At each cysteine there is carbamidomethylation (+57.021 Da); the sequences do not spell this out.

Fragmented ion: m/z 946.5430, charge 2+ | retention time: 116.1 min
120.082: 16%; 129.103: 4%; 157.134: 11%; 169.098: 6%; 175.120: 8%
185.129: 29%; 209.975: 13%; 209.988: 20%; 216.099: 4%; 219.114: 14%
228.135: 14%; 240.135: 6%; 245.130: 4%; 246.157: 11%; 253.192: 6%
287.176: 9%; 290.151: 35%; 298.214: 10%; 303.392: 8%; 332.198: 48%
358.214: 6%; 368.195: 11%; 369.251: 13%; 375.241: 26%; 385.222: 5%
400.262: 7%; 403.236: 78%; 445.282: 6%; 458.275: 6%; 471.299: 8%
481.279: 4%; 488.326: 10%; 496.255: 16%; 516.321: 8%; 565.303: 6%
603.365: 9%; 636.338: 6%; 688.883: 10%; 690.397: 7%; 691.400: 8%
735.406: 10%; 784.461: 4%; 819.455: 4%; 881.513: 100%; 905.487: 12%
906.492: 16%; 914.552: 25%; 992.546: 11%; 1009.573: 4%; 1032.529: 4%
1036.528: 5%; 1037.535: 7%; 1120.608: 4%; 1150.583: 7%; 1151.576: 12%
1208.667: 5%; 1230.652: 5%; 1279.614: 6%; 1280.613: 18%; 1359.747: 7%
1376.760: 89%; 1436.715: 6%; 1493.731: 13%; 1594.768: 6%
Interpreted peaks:
784.46  y7
881.51  y8
1009.57  y9
1208.67  y11
1376.76  y13
688.88  y13²⁺
185.13  b2
332.20  b3
403.24  b4
516.32  b5
129.10  y1-H2O
992.55  y9-NH3
1120.61  y10-NH3
385.22  b4-H2O
157.13  a2
375.24  a4
488.33  a5
169.10  int. PA
219.11  int. AF
240.14  int. PAA
290.15  int. AFA
368.20  int. PAAQ
496.26  int. PAAQQ
565.30  int. PPLQE
636.34  int. PPLQEA
120.08  immonium F
Sequence: IAFAIPAAQQPPLQEAVK
Reliability: fairly high
Chemical formula: C88H142N22O24
Bond coverage: 8 of 17
Observed mass: 1891.071 Da
Looks chimeric with: IALTGGVENMSQSPFIAR (2+), giving y1 175.12, y2 246.16, b3 298.21, y5 603.37, y6 690.40, y8 905.49, y9 1036.53, y11 1279.61

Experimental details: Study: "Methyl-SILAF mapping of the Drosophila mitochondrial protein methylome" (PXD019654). Sample source (organism): Drosophila melanogaster. Proteins were proteolysed with trypsin. MS/MS fragmentation: HCD.